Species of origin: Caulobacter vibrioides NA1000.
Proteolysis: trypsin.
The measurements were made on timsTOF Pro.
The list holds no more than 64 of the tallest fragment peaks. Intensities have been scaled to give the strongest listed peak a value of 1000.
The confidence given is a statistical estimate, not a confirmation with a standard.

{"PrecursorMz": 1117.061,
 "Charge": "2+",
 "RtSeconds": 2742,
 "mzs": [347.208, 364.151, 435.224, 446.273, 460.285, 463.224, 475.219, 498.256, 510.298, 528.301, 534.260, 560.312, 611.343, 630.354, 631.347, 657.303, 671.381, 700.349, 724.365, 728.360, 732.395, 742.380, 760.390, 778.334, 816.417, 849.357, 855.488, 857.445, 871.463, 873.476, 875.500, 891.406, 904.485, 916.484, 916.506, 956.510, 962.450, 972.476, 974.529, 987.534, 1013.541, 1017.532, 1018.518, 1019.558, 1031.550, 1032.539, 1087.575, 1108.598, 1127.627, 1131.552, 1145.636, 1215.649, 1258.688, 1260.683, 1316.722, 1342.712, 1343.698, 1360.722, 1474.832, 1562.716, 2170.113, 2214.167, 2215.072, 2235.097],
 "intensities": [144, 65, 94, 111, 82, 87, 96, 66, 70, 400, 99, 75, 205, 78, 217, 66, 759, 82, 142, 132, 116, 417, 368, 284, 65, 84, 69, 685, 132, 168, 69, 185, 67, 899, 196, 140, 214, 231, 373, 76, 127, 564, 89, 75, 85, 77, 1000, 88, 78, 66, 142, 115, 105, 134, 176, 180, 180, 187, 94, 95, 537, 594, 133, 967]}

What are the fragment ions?
347.208 (y3), 460.285 (y4), 671.381 (y6), 857.445 (y8), 972.476 (y9), 1342.712 (y13), 364.151 (b3), 463.224 (b4), 534.260 (b5), 778.334 (b7), 891.406 (b8), 962.450 (b9), 1562.716 (b15), 435.224 (a4)

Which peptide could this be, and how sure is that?
* YAEVADEIASVLDGEPNLTAR | 99%

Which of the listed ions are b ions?
b3, b4, b5, b7, b8, b9 and b15.

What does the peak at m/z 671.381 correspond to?
Peak m/z 671.381 -> y6: the last 6 residues (PNLTAR), charge 1+.

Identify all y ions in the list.
y3, y4, y6, y8, y9 and y13.